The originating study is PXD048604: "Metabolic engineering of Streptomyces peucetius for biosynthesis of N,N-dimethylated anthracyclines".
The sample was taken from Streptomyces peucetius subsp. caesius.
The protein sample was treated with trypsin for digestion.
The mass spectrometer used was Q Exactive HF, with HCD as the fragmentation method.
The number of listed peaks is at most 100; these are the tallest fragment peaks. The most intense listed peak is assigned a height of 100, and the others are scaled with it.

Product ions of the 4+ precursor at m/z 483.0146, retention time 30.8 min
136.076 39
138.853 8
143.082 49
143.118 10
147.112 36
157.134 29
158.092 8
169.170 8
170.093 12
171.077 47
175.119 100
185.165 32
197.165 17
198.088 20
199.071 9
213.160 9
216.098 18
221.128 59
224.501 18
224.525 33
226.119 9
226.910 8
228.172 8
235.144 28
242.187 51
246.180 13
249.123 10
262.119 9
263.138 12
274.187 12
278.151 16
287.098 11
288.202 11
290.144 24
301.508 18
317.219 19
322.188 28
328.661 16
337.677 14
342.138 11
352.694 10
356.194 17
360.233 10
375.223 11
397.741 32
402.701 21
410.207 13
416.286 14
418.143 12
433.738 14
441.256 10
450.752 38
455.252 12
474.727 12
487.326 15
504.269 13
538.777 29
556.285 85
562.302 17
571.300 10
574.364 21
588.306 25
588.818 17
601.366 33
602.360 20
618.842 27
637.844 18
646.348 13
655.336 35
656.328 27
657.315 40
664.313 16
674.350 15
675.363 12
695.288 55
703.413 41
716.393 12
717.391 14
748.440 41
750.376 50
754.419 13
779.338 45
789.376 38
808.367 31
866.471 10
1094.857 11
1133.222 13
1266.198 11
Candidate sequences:
  (cam)-RLNDVVVKEDRPEFR (likely)
Ion assignments:
158.092: y1-NH3
175.119: y1
221.128: b3²⁺
226.119: y3²⁺
322.188: y2
352.694: y5²⁺
410.207: y6²⁺
441.256: b3
474.727: y7²⁺
538.777: y8²⁺
556.285: b4
588.306: y9²⁺
637.844: y10²⁺
754.419: b6